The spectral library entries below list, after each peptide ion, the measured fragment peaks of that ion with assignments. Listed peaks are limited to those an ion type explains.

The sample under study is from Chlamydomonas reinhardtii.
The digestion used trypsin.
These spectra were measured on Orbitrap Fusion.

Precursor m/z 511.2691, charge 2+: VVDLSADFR
823.39/100 = y7+
171.15/65 = a2+
322.19/48 = y2+
595.28/25 = y5+
314.17/25 = b3+
199.14/21 = b2+
708.37/19 = y6+
922.47/11 = y8+
508.25/7 = y4+
175.12/7 = y1+
201.12/6 = internal-LS
274.10/5 = internal-SAD
805.38/3 = y7-H2O+
215.10/3 = internal-VD
491.23/2 = y4-NH3+
904.45/2 = y8-H2O+
305.16/2 = y2-NH3+
Reliability: confident

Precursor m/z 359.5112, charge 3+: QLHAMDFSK
361.20/100 = b3-H2O+
362.18/84 = b3-NH3+
129.10/75 = y1-H2O+
433.22/74 = b4-NH3+
234.14/63 = y2+
120.08/57 = Imm-F
147.11/50 = y1+
110.07/50 = Imm-H
130.09/34 = y1-NH3+
679.29/34 = b6-NH3+
381.21/30 = y3+
235.11/22 = internal-FS
339.65/20 = b6-H2O++
496.24/20 = y4+
455.17/16 = internal-HAMD
216.13/16 = y2-H2O+
478.23/14 = y4-H2O+
698.32/14 = y6+
627.28/13 = y5+
Reliability: confident

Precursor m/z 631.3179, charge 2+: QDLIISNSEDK
792.37/100 = y7+
679.29/74 = y6+
622.31/50 = p-H2O++
357.18/45 = b3+
244.09/34 = b2+
1018.54/32 = y9+
905.46/27 = y8+
452.25/21 = b4-H2O+
262.14/20 = y2+
453.23/19 = y8++
339.17/15 = b3-H2O+
470.26/12 = b4+
1133.57/11 = y10+
1001.51/11 = y9-NH3+
Reliability: confident

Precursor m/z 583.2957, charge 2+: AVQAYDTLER
867.42/100 = y7+
796.38/77 = y6+
143.12/77 = a2+
995.48/62 = y8+
136.08/54 = Imm-Y
633.32/44 = y5+
489.24/42 = y8-H2O++
299.17/40 = b3+
978.45/28 = y8-NH3+
175.12/27 = y1+
171.11/26 = b2+
850.40/22 = y7-NH3+
779.36/20 = y6-NH3+
498.24/19 = y8++
518.29/17 = y4+
Reliability: confident

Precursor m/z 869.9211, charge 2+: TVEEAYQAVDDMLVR
1209.59/100 = y10+
918.47/96 = y8+
847.43/73 = y7+
173.13/66 = a2+
1280.64/64 = y11+
748.36/47 = y6+
1046.53/44 = y9+
633.34/41 = y5+
330.13/39 = internal-EEA
518.31/33 = y4+
363.17/32 = internal-AYQ
Reliability: confident